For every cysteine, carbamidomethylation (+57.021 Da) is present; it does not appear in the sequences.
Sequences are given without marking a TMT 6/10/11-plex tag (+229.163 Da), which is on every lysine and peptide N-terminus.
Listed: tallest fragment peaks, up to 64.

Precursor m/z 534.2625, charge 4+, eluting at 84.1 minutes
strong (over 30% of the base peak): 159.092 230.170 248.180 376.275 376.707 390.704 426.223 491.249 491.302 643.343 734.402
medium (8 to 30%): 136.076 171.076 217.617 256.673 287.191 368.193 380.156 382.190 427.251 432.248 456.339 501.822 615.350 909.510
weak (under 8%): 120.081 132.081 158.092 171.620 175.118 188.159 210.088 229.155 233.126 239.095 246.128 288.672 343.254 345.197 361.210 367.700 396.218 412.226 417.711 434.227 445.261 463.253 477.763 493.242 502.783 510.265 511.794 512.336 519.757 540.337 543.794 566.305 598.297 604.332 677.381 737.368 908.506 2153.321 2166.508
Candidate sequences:
  GM[Oxidation]GLSM[Oxidation]GTMICGWDK | 0.50
  GM[Oxidation]GLSMGTM[Oxidation]ICGWDK | 0.45
Source protein: Proteasome subunit beta type-5 (PSMB5, P28074) | Position in protein: 151-165
Ions assigned for the first candidate: 159.092 -> Imm-W; 230.170 -> cleaved tag; 287.191 -> b1; 376.275 -> y1; 427.251 -> b3-64; 434.227 -> b2; 463.253 -> a3; 491.249 -> b3; 491.302 -> y2; 540.337 -> b4-64; 604.332 -> b4; 677.381 -> y3; 734.402 -> y4

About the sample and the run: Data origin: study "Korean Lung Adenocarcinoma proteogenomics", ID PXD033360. The analysed material came from Homo sapiens. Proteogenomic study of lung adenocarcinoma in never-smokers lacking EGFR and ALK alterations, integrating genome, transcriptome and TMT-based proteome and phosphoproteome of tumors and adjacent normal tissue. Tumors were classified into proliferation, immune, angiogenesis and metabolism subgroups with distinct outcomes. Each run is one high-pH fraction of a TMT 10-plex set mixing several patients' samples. Protein digestion was performed with trypsin. Recorded with HCD fragmentation (instrument: Q Exactive).